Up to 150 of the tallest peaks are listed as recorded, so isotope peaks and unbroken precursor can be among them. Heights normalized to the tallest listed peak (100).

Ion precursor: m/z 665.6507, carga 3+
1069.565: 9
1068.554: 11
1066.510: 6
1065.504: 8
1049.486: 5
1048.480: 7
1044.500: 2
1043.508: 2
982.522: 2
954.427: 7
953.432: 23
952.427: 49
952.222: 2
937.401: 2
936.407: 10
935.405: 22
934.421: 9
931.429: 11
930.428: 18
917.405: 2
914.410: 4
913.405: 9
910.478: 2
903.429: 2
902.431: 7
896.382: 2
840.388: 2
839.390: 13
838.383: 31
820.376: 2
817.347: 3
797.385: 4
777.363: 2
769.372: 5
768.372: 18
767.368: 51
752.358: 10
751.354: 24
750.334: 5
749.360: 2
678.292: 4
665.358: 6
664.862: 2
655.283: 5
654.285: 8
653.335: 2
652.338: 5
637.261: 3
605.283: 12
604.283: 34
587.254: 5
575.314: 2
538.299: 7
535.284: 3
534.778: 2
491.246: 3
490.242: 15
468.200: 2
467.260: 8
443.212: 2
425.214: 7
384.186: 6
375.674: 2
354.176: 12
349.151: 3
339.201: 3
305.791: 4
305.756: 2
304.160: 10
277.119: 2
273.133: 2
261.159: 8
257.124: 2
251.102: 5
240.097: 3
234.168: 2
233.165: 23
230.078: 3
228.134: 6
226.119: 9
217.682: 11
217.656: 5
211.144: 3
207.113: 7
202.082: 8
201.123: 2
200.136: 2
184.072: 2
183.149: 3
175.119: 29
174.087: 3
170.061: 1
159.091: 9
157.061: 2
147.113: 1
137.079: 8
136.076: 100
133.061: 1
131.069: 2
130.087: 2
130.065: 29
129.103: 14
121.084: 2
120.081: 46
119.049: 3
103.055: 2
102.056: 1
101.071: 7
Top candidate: LPQQANDYLNSFNWER, 99%
Modifications: none; Elemental formula: C89H127N25O28; Share of listed intensity explained: 78%; Bonds covered: 14 of 15; From protein: Apolipoprotein B-100 (APOB, P04114); Position in protein: 2118-2133; Taxon: Homo sapiens; Neutral mass: 1993.930 Da; Residues whose order the peaks leave open: L1-P2
Fragment assignments: 101.071 imm. Q, 102.056 imm. E, 120.081 imm. F, 121.084 imm. F M+1, 136.076 imm. Y, 137.079 imm. Y M+1, 159.091 imm. W, 174.087 int. NS-28, 175.119 y1, 183.149 a2, 184.072 int. NS-18, 202.082 int. NS, 211.144 b2, 226.119 int. PQ, 228.134 int. LN, 230.078 int. ND, 257.124 int. QQ, 304.160 y2, 339.201 b3, 349.151 int. NSF, 354.176 int. PQQ, 425.214 int. PQQA, 467.260 b4, 468.200 y7-17^2, 490.242 y3, 491.246 y3 M+1, 538.299 b5, 587.254 y4-17, 604.283 y4, 605.283 y4 M+1, 652.338 b6, 653.335 b6 M+1, 654.285 int. PQQAND, 655.283 int. PQQAND M+1, 749.360 b7-18, 750.334 b7-17, 751.354 y5, 752.358 y5 M+1, 767.368 b7, 768.372 b7 M+1, 769.372 b7 M+2, 820.376 y6-18, 838.383 y6, 839.390 y6 M+1, 840.388 y6 M+2, 902.431 a8, 903.429 a8 M+1, 913.405 b8-17, 914.410 b8-17 M+1, 930.428 b8, 931.429 b8 M+1, 934.421 y7-18, 935.405 y7-17, 936.407 y7-17 M+1, 952.427 y7, 953.432 y7 M+1, 954.427 y7 M+2, 1043.508 b9, 1048.480 y8-17, 1049.486 y8-17 M+1, 1065.504 y8, 1066.510 y8 M+1

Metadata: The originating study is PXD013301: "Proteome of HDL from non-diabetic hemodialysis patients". This one is from Homo sapiens. The study characterises the protein composition of HDL particles isolated from plasma of non-diabetic hemodialysis patients and compares it with HDL from healthy potential kidney donors. Label-free quantification identifies HDL proteins that are more or less abundant in hemodialysis patients. Conditions of this sample: material: HDL from plasma; clinical group: healthy control (potential kidney donor). Digestion enzyme: trypsin. Which instrument? Q Exactive.